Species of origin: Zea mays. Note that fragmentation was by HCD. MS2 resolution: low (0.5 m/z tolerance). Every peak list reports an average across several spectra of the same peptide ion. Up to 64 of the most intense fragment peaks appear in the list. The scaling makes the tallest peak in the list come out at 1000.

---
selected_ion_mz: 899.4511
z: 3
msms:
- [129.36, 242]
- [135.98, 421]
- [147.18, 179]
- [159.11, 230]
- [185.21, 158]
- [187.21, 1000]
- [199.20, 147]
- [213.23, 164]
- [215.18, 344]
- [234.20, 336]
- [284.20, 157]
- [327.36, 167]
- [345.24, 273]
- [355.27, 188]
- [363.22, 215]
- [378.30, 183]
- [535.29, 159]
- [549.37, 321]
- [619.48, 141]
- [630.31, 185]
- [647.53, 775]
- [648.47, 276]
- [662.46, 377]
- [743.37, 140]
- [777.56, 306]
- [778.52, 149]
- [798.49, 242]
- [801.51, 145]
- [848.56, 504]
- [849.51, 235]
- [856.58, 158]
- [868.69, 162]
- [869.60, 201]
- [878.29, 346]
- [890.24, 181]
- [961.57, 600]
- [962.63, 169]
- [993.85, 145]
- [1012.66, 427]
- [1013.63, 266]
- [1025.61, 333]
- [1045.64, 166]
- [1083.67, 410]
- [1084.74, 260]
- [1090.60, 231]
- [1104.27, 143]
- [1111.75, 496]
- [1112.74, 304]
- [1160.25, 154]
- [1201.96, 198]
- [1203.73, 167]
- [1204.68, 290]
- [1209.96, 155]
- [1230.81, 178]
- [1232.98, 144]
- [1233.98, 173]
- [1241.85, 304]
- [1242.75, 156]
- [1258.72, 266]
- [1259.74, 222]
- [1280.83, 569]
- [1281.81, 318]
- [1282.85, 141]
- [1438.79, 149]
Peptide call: TLYLRPPGNVFSM(+15.99)NELADLWESK
P(correct): 99%
Chemical formula: C122H186N30O37S | Backbone bonds with an ion: 16 of 22 | Order taken from the database: T1-L2, L4-R5, P6-N9, S12-M13
Fragment annotation: a2+ = 187.21 | b5+ = 647.53 | y8+ = 961.57 | y7+ = 848.56 | b10+ = 1111.75 | b9+ = 1012.66 | imm Y = 135.98 | y5+ = 662.46 | b2+ = 215.18 | y2+ = 234.20 | y18++ = 1025.61 | y4+ = 549.37 | y6+ = 777.56 | y21++ = 1241.85 | b10+ isotope = 1112.74 | y10+ = 1204.68 | b5+ isotope = 648.47 | y3-H2O+ = 345.24 | b9+ isotope = 1013.63 | b11+ = 1258.72 | y7+ isotope = 849.51 | y9+ = 1090.60 | imm W = 159.11 | b11+ isotope = 1259.74 | y3+ = 363.22 | b11++ or b5-NH3+ = 630.31 | b3+ = 378.30 | y1+ = 147.18 | y8+ isotope = 962.63 | b15++ = 868.69 | y20++ = 1160.25 | y6+ isotope = 778.52 | y12+ = 1438.79 | a5+ = 619.48